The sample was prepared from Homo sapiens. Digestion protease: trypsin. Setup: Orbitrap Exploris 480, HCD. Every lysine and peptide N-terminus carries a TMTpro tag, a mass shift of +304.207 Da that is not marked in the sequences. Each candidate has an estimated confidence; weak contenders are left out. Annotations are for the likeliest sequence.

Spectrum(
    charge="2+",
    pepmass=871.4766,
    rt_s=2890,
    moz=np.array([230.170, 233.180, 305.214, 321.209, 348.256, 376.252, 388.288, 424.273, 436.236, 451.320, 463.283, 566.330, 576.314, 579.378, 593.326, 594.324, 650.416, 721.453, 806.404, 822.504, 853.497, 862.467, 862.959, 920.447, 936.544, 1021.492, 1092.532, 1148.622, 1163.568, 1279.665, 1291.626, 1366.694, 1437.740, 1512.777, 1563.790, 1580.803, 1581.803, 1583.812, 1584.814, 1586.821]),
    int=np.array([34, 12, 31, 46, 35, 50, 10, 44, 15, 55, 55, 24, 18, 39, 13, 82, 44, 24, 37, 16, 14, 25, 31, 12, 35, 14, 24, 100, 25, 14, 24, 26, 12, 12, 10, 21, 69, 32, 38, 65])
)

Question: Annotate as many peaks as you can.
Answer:
451.320  y1+
579.378  y2+
650.416  y3+
721.453  y4+
822.504  y5+
936.544  y6+
1148.622  y8+
1279.665  y9+
1366.694  y10+
376.252  b1+
463.283  b2+
594.324  b3+
806.404  b5+
920.447  b6+
1021.492  b7+
1092.532  b8+
1163.568  b9+
1291.626  b10+
576.314  b3-H2O+
348.256  a1+
566.330  a3+
862.467  p-H2O++
862.959  p-NH3++
305.214  cleaved tag

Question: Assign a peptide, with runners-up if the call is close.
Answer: ASMPDNTAAQK
Conf.: confident, 99%